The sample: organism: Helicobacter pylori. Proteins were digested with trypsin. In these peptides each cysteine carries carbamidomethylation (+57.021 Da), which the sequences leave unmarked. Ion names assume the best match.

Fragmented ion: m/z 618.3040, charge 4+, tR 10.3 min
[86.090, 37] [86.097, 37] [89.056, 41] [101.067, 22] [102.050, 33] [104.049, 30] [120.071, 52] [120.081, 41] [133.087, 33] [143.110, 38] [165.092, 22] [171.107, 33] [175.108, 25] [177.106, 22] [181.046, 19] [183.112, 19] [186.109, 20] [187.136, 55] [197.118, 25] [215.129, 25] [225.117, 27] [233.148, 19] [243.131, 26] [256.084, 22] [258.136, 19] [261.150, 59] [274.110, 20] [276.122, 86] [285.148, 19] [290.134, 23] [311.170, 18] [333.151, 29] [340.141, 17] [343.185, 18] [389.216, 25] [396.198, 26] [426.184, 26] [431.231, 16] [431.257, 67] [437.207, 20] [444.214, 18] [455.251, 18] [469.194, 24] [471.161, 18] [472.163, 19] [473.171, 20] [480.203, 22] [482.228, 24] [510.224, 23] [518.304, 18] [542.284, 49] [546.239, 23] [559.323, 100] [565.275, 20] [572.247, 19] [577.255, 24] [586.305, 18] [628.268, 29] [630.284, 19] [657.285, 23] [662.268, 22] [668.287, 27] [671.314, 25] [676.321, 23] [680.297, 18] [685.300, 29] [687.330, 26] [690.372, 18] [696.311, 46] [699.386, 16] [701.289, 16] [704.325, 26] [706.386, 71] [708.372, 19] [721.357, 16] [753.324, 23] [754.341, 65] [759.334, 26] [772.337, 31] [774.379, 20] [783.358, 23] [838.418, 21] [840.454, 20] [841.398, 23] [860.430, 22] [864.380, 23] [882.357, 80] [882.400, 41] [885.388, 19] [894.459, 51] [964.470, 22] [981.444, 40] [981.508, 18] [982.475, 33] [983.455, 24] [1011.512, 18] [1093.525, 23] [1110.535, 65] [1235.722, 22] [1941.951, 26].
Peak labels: y4 = 431.257; y5 +Q = 559.323; y6 +F = 706.386; y8 +GM = 894.459; y9 +S = 981.508; y10 +E = 1110.535; y5-NH3 = 542.284; y9-NH3 = 964.470; y10-NH3 = 1093.525; b9-H2O = 841.398; immonium L/I = 86.097; immonium F = 120.081
Interpretation: TIQSGDTVGIFQIESGMFQGLNK
Conf.: 60%
Other contenders: another sequence or form (40%)
Precursor neutral mass: 2469.187 Da